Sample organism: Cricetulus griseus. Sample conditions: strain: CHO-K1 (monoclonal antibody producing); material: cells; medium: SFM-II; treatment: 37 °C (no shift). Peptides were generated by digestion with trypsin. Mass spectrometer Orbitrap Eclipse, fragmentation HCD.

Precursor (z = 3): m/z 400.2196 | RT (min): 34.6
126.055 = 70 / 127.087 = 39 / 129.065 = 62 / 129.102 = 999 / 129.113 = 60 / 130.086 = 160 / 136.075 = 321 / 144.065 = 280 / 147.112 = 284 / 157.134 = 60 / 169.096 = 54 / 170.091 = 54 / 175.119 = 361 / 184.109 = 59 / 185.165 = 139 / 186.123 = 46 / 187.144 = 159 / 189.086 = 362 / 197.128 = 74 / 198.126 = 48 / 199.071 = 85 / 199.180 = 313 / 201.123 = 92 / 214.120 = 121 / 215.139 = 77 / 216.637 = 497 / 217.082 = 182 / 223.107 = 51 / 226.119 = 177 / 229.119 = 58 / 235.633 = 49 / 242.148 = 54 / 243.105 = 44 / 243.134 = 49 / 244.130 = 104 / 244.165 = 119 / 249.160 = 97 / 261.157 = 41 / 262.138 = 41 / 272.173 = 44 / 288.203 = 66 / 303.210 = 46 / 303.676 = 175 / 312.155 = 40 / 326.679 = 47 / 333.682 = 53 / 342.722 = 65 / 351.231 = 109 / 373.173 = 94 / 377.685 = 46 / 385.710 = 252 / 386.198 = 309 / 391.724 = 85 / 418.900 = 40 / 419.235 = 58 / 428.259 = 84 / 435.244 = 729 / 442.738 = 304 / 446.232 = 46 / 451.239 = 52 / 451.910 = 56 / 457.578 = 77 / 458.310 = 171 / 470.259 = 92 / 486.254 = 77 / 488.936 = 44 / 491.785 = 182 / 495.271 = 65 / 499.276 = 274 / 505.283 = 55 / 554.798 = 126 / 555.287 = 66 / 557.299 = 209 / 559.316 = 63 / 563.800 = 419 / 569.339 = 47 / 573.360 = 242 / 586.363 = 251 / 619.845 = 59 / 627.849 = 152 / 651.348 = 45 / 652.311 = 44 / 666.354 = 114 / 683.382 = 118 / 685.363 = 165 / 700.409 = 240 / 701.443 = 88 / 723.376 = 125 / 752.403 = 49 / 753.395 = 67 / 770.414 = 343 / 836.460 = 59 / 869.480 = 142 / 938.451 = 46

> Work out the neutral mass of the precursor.
With 1.00728 as the proton mass, (m/z − 1.00728) × 3 = 1197.637 Da.

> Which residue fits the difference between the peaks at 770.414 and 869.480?
Gap 99.066: valine (V), residue mass 99.068.

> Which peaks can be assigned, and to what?
- 147.112: y1
- 262.138: y2
- 770.414: y7
- 385.710: y7(2+)
- 869.480: y8
- 435.244: y8(2+)
- 491.785: y9(2+)
- 217.082: b2
- 486.254: b5
- 836.460: b8
- 129.102: y1-18
- 130.086: y1-17
- 244.130: y2-18
- 752.403: y7-18
- 199.071: b2-18
- 312.155: b3-18
- 189.086: a2
- 129.113: immonium R

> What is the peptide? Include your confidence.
{"DTIVGRPPTDK": "99%"}